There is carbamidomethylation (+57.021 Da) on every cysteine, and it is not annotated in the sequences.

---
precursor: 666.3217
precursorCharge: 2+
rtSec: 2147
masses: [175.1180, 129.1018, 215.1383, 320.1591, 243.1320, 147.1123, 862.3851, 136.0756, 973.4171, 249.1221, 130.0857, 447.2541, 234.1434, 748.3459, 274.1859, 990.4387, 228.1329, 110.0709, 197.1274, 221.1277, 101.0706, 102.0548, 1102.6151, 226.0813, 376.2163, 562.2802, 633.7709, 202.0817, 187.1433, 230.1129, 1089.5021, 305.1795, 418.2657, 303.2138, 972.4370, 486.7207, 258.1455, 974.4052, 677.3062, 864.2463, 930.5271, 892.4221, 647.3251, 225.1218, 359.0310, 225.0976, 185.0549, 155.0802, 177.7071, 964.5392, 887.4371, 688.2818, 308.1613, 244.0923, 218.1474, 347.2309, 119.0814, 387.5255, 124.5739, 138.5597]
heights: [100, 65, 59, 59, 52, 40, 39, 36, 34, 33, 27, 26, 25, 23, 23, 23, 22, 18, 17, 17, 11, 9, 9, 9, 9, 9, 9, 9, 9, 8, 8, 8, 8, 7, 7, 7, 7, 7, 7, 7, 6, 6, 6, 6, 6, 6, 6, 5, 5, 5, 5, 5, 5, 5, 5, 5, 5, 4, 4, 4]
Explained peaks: y1 +K = 147.1123 | y4 +GAT = 376.2163 | y5 +A = 447.2541 | y6 +D = 562.2802 | y7 +D = 677.3062 | y8 +A = 748.3459 | y9 +N = 862.3851 | y10 +Q = 990.4387 | y11 +V = 1089.5021 | b2 +EI = 243.1320 | y1-H2O = 129.1018 | y1-NH3 = 130.0857 | y10-H2O = 972.4370 | y10-NH3 = 973.4171 | y10-H2O(2+) = 486.7207 | b2-H2O = 225.1218 | a1 = 102.0548 | a2 = 215.1383 | internal GAT = 230.1129 | internal DAG = 244.0923 | Q immonium = 101.0706
Proposed peptide: EIVQNADDAGATK
ID confidence: good
Modified residues: none
Formula: C54H90N16O23
Error: -5.7 ppm
Bond coverage: 9 of 12
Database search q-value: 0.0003
Stretches of unproven order: E1-I2, G10-T12

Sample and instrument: Species sampled: Mytilus edulis. Recorded for this sample: material: digestive gland mitochondria; extract: phosphoprotein enrichment; treatment: hypoxia-reoxygenation (10 min anoxia, 15 min reoxygenation). Cleaved with trypsin. The instrument used was Q Exactive.